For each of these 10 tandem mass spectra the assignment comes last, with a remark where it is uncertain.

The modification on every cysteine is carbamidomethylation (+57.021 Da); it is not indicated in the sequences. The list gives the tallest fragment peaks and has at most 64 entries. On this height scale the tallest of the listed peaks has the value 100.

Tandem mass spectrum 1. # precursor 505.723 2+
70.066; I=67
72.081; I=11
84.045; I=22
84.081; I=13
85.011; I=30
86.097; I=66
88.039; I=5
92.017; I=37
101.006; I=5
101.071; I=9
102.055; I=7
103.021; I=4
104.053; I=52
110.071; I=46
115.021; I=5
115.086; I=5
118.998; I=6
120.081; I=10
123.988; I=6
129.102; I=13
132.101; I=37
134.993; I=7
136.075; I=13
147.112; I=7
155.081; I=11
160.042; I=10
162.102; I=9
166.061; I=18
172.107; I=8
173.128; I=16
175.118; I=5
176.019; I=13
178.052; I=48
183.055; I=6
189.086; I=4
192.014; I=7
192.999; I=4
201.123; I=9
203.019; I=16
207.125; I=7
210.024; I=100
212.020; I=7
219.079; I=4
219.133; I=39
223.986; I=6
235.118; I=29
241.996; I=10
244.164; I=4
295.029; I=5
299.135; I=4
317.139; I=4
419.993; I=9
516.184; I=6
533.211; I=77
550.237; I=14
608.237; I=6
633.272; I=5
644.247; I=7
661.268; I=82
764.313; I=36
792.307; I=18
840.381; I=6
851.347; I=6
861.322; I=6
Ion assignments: 132.101 is y1, 219.133 is y2, 317.139 is b2, 533.211 is b4, 661.268 is b5, 792.307 is b6, 201.123 is y2-H2O, 516.184 is b4-NH3, 644.247 is b5-NH3, 861.322 is b7-H2O, 633.272 is a5, 764.313 is a6, 84.045 is immonium Q-NH3, 86.097 is immonium L/I, 88.039 is immonium D, 101.071 is immonium Q, 104.053 is immonium M
Possible identities:
1. RCTDQMSL, almost certain, 98%
Mods: only the fixed ones | Intensity explained: 41% | Protein's organism: Homo sapiens

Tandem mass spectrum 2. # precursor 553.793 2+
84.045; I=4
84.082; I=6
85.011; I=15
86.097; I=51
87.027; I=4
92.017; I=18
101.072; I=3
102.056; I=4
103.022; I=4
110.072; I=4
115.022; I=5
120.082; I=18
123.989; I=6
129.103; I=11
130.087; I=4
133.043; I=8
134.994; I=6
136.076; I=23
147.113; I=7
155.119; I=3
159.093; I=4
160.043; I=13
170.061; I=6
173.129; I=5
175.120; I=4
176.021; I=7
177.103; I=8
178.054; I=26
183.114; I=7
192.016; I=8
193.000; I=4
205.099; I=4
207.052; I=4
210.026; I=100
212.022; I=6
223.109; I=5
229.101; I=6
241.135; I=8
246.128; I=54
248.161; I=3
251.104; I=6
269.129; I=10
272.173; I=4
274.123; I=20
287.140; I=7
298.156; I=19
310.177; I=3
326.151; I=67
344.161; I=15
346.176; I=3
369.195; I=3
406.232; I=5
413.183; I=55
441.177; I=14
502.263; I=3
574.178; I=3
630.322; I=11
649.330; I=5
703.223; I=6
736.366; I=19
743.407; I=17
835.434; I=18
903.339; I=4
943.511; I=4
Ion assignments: 175.120 is y1, 272.173 is y2, 502.263 is y4, 630.322 is y5, 743.407 is y6, 251.104 is b2, 346.176 is b3-H2O, 223.109 is a2, 84.045 is immonium Q-NH3, 86.097 is immonium L/I, 101.072 is immonium Q, 136.076 is immonium Y
Possible identities:
1. YSILQQ(deam)TPR, more likely than not, 75%
2. YSILQ(deam)QTPR, less likely, 10%
Protein's organism: Homo sapiens

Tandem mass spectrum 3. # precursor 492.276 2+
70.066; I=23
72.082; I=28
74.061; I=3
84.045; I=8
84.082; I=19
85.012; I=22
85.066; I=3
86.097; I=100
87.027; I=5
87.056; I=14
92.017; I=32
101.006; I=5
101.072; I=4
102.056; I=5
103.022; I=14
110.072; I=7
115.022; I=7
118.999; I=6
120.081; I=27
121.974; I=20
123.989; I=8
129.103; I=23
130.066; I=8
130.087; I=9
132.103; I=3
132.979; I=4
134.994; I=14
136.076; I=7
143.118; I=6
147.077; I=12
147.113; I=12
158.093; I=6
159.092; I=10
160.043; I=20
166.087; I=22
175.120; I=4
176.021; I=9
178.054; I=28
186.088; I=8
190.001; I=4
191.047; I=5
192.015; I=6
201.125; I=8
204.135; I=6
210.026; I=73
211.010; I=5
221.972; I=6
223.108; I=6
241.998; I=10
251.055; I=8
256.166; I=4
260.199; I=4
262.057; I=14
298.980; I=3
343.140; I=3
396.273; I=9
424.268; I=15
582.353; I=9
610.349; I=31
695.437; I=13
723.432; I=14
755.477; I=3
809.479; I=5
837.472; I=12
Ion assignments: 147.077 is y2, 424.268 is b4, 610.349 is b5, 723.432 is b6, 837.472 is b7, 396.273 is a4, 582.353 is a5, 695.437 is a6, 809.479 is a7, 70.066 is immonium P, 72.082 is immonium V, 86.097 is immonium L/I, 87.056 is immonium N, 159.092 is immonium W
Possible identities:
1. RPAVWLNAG, about even, 45%

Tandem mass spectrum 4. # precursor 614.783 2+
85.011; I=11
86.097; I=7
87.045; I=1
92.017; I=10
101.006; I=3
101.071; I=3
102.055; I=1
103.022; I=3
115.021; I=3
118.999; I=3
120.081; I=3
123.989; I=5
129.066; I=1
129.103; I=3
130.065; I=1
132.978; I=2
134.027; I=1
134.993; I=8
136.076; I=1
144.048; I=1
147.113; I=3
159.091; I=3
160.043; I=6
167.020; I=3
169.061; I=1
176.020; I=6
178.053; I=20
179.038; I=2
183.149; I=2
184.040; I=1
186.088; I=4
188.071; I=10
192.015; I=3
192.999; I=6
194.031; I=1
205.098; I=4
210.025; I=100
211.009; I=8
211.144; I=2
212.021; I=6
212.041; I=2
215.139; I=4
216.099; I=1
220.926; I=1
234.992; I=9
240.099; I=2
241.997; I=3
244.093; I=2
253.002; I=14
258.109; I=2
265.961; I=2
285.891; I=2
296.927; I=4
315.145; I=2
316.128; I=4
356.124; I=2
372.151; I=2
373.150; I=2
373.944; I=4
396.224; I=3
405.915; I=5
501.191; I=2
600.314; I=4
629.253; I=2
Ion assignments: 205.098 is y1, 600.314 is y5, 244.093 is b2, 372.151 is b3, 501.191 is b4, 629.253 is b5, 315.145 is y2-H2O, 316.128 is y2-NH3, 373.150 is y3-NH3, 216.099 is a2, 86.097 is immonium L/I, 101.071 is immonium Q, 102.055 is immonium E, 159.091 is immonium W
Possible identities:
1. NEQEQPLGQW, more likely than not, 75%

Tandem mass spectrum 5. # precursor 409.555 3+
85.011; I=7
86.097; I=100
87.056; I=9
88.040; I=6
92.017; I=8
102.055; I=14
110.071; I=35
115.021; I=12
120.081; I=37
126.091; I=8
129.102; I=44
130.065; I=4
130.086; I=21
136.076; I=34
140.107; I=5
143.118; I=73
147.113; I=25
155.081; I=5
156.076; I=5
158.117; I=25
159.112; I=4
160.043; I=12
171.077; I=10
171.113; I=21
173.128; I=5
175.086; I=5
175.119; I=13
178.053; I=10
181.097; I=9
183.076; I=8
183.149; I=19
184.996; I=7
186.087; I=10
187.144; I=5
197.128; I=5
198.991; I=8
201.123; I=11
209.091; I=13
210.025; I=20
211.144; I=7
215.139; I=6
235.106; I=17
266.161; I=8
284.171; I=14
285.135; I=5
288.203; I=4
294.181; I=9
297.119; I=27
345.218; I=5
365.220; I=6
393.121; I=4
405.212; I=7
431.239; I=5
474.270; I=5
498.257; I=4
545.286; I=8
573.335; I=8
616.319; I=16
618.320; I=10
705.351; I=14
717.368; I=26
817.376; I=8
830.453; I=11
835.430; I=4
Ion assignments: 147.113 is y1, 284.171 is y2, 431.239 is y3, 545.286 is y4, 616.319 is y5, 717.368 is y6, 830.453 is y7, 171.113 is b2, 129.102 is y1-H2O, 130.086 is y1-NH3, 266.161 is y2-H2O, 143.118 is a2, 183.149 is internal-PL-CO, 186.087 is internal-AN, 187.144 is internal-LT-CO, 197.128 is internal-LT-H2O, 211.144 is internal-PL, 215.139 is internal-LT, 285.135 is internal-FH, 86.097 is immonium L/I, 87.056 is immonium N, 102.055 is immonium E, 110.071 is immonium H, 120.081 is immonium F
Possible identities:
1. AVEPLTANFHK, almost certain, 99%
Mods: none | Intensity explained: 58% | Protein's organism: Homo sapiens

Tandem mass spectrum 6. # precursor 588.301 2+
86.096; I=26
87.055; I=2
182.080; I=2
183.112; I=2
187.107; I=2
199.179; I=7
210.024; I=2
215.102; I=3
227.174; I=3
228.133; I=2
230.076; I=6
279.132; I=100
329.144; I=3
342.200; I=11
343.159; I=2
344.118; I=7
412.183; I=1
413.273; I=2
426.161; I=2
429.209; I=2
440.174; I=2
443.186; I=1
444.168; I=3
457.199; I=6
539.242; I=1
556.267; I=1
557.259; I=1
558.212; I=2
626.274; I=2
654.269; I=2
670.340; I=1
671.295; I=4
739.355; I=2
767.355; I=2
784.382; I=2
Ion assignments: 182.080 is y1, 279.132 is y2, 227.174 is b2, 342.200 is b3, 670.340 is b6, 784.382 is b7, 767.355 is b7-NH3, 199.179 is a2, 187.107 is internal-DV-CO, 215.102 is internal-DV, 228.133 is internal-NI, 230.076 is internal-ND, 329.144 is internal-DVN, 343.159 is internal-DNI, 344.118 is internal-NDN, 443.186 is internal-VNDN, 444.168 is internal-DVND, 457.199 is internal-NDNI, 86.096 is immonium L/I, 87.055 is immonium N
Possible identities:
1. ILDVNDNIPY, almost certain, 99%
Mods: none | Intensity explained: 87% | Protein's organism: Homo sapiens

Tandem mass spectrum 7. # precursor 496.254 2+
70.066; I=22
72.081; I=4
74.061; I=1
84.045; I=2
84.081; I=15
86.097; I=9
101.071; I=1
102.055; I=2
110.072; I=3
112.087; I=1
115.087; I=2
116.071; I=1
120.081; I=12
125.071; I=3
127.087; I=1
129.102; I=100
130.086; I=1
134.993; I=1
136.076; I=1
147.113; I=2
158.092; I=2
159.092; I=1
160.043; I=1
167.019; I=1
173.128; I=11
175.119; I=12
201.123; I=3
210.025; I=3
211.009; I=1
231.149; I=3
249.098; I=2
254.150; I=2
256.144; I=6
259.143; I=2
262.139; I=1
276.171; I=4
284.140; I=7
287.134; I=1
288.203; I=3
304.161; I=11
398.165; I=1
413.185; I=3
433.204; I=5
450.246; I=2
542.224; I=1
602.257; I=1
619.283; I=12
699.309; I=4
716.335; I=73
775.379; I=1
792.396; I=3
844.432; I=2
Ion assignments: 175.119 is y1, 304.161 is y2, 433.204 is y3, 619.283 is y4, 716.335 is y5, 844.432 is y6, 276.171 is b2, 158.092 is y1-NH3, 287.134 is y2-NH3, 602.257 is y4-NH3, 699.309 is y5-NH3, 259.143 is b2-NH3, 256.144 is internal-PW-CO, 284.140 is internal-PW, 413.185 is internal-PWE, 542.224 is internal-PWEE, 70.066 is immonium P, 84.045 is immonium E-H2O, 84.081 is immonium K-NH3, 102.055 is immonium E, 112.087 is immonium R-NH3, 120.081 is immonium F, 159.092 is immonium W
Possible identities:
1. FKPWEER, almost certain, 99%
Mods: none | Intensity explained: 55% | Protein's organism: Homo sapiens

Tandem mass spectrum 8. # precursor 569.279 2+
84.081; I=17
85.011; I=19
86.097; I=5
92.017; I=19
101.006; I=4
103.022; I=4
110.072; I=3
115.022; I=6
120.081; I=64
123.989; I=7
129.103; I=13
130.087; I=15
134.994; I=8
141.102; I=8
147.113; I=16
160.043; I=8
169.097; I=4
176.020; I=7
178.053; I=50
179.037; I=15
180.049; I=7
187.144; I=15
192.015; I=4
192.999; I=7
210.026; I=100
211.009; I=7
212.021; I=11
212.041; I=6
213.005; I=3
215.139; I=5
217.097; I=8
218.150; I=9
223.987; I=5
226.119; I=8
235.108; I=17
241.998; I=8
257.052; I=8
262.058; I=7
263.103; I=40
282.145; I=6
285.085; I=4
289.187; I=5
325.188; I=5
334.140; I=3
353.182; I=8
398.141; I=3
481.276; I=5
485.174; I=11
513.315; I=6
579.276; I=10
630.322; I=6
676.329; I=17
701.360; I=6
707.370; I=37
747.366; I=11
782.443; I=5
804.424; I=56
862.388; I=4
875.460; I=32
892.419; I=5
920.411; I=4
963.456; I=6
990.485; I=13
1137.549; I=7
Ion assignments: 147.113 is y1, 218.150 is y2, 289.187 is y3, 707.370 is y7, 804.424 is y8, 875.460 is y9, 990.485 is y10, 263.103 is b2, 334.140 is b3, 920.411 is b9, 129.103 is y1-H2O, 130.087 is y1-NH3, 235.108 is a2, 892.419 is a9, 1137.549 is precursor, 84.081 is immonium K-NH3, 120.081 is immonium F
Possible identities:
1. FDAPPEAVAAK, carrying a sodium ion in place of a proton (+21.982 Da) at an undetermined site, highly likely, 90%
Protein's organism: Homo sapiens

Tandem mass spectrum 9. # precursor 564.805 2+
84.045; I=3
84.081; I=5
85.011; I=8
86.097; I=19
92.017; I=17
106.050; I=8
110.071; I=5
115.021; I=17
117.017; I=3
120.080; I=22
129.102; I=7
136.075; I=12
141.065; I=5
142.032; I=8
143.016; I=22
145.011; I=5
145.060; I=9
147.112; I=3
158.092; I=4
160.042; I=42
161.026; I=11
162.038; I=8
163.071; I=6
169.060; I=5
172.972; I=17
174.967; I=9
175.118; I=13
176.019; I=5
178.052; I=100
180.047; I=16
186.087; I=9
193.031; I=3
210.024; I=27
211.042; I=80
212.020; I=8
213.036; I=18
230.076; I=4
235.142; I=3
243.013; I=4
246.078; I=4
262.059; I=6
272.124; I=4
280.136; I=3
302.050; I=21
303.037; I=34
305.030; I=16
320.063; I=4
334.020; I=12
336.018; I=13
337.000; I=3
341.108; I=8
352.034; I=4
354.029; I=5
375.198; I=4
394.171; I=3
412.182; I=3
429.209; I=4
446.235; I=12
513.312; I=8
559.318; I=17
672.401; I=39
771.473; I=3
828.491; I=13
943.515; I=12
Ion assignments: 175.118 is y1, 375.198 is y3, 446.235 is y4, 559.318 is y5, 672.401 is y6, 771.473 is y7, 828.491 is y8, 943.515 is y9, 186.087 is b2, 429.209 is y4-NH3, 169.060 is b2-NH3, 341.108 is b4-NH3, 158.092 is a2, 84.045 is immonium E-H2O, 86.097 is immonium L/I
Possible identities:
1. ANDGVLLAAER, almost certain, 99%
Mods: none | Intensity explained: 20% | Protein's organism: Homo sapiens

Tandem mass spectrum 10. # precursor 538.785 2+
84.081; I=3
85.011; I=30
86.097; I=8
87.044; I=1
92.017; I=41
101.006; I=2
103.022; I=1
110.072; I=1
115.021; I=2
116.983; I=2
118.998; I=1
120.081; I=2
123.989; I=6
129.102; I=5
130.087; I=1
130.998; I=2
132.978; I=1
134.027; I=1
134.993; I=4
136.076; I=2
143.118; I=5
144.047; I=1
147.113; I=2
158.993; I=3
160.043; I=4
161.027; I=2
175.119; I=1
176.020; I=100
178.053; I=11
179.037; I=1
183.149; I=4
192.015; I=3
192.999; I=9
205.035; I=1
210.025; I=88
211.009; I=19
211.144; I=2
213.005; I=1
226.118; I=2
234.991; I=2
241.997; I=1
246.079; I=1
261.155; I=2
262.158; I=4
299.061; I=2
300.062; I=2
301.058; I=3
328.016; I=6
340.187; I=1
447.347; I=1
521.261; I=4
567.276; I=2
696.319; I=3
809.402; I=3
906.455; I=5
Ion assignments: 147.113 is y1, 567.276 is y4, 696.319 is y5, 809.402 is y6, 906.455 is y7, 129.102 is y1-H2O, 130.087 is y1-NH3, 143.118 is a2, 84.081 is immonium K-NH3, 86.097 is immonium L/I, 136.076 is immonium Y
Possible identities:
1. GLPLEYQEK, highly likely, 90%
Mods: none | Intensity explained: 9% | Protein's organism: Homo sapiens

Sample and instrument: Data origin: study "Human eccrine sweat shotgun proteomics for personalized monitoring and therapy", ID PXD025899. The biological source of the sample is Homo sapiens. Proteolysis was carried out with trypsin. The mass spectrometer was Q Exactive Plus. Peaks come from MaxQuant's processed lists, in which most multiply charged fragments are given as 1+.